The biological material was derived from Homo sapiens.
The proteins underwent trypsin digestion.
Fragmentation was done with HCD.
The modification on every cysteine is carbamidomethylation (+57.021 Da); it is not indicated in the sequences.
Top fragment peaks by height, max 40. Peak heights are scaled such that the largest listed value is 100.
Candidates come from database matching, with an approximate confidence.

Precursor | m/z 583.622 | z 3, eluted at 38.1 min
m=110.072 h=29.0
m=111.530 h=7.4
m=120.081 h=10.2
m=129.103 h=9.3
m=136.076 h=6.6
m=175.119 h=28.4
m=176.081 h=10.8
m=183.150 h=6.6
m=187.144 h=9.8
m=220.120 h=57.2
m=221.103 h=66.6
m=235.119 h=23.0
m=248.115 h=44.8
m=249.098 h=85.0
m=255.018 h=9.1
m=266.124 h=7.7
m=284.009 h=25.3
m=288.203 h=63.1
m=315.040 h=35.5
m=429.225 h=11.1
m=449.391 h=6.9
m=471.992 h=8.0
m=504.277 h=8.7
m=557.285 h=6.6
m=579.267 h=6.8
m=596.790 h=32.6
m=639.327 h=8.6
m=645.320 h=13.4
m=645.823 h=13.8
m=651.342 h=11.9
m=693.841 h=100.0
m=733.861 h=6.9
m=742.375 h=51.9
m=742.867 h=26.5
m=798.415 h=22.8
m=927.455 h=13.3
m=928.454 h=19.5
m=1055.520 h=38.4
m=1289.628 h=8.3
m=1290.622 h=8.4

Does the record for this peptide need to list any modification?
None.

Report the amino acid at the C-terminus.
Arginine, i.e. R.

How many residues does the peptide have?
A total of 14 residues.

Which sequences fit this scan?
- QHPPPHQEFFSELR (99%)

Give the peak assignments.
110.072 = imm H, 120.081 = imm F, 175.119 = y1, 235.119 = internal HP, 248.115 = b2-H2O, 249.098 = b2-NH3, 266.124 = b2, 288.203 = y2, 429.225 = internal HPPP, 504.277 = y4, 557.285 = b5, 596.790 = y9²⁺, 645.320 = y10²⁺, 645.823 = y10²⁺+i, 651.342 = y5, 693.841 = y11²⁺, 733.861 = y12-NH3²⁺, 742.375 = y12²⁺, 798.415 = y6, 927.455 = y7, 1055.520 = y8, 1289.628 = y10, 1290.622 = y10+i

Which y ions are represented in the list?
y1, y2, y4, y5, y6, y7, y8, y9, y10, y11 and y12.

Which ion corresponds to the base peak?
m/z: 693.841 | Ion: y11²⁺ | Description: the last 11 residues (PPHQEFFSELR), charge 2+